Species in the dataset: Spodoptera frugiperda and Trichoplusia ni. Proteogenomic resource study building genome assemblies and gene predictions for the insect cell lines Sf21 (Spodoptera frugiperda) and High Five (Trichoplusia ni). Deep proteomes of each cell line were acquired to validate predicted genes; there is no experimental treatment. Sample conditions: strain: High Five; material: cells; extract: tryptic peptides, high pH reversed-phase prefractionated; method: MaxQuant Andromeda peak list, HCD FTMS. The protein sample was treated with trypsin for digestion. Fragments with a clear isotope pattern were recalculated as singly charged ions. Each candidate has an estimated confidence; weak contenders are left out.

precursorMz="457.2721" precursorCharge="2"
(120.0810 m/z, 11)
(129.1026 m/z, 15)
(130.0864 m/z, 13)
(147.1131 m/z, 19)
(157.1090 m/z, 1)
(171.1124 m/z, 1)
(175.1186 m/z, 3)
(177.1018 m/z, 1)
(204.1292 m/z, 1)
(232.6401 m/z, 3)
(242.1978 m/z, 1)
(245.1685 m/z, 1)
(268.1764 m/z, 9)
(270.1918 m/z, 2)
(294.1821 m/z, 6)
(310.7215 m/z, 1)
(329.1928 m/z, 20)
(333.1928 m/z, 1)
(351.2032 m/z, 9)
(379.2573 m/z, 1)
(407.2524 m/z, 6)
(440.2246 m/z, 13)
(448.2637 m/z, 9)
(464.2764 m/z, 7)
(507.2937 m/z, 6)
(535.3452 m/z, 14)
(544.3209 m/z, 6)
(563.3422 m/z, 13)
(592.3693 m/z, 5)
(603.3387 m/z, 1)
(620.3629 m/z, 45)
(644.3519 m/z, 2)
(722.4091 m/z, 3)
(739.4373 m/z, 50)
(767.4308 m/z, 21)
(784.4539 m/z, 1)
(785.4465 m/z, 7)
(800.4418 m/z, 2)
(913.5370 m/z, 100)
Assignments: 120.0810 (F immonium), 129.1026 (y1-H2O), 130.0864 (y1-NH3), 147.1131 (y1), 232.6401 (b4^2), 242.1978 (a2), 270.1918 (b2), 294.1821 (y2), 333.1928 (y3-H2O), 351.2032 (y3), 379.2573 (a3), 407.2524 (b3), 448.2637 (precursor-H2O^2), 464.2764 (b4), 507.2937 (y5), 535.3452 (a5), 563.3422 (b5), 592.3693 (a6), 603.3387 (b6-NH3), 620.3629 (b6), 644.3519 (y6), 739.4373 (a7), 767.4308 (b7), 913.5370 (precursor)
Leading candidate: RLHGVGFK
P(correct): 0.99
Other candidates: n/a
Molecular formula: C42H68N14O9
Precursor mass error: +0.3 ppm
Explained intensity: 84%
Bond coverage: 6 of 7
Neutral mass: 912.530 Da
Residues the ladder does not order: R1-L2